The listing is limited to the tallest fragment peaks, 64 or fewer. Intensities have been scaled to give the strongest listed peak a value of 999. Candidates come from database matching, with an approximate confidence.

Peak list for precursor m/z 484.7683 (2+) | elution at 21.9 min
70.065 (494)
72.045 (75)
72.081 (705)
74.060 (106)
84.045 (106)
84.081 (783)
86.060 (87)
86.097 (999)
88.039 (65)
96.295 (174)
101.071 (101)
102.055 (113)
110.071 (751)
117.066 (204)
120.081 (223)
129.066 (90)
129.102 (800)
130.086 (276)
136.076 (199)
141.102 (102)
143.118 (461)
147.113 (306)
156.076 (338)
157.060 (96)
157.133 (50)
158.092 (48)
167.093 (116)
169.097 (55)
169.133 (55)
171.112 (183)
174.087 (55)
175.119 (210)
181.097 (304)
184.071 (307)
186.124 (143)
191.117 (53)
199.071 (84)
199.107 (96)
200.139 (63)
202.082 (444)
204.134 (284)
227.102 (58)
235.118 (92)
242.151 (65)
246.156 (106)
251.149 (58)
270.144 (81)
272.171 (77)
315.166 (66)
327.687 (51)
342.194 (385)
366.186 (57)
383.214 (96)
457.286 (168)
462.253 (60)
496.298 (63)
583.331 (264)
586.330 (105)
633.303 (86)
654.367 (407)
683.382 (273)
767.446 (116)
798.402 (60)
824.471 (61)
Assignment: [Carbamidomethyl]-SGLASLHAR
Confidence: 0.80
Measured neutral mass: 967.522 Da
Ions assigned: 86.10 (imm. L/I); 110.07 (imm. H); 117.07 (a1); 158.09 (y1-NH3); 174.09 (a2); 175.12 (y1); 184.07 (b2-H2O); 202.08 (b2); 242.15 (int. GLA); 246.16 (y2); 315.17 (b3); 327.69 (y6++); 366.19 (y3-NH3); 383.21 (y3); 496.30 (y4); 583.33 (y5); 654.37 (y6); 767.45 (y7); 824.47 (y8)

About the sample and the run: The sample analysed here came from Escherichia coli. Protease for the digest: trypsin. Which instrument and fragmentation? Q Exactive and HCD.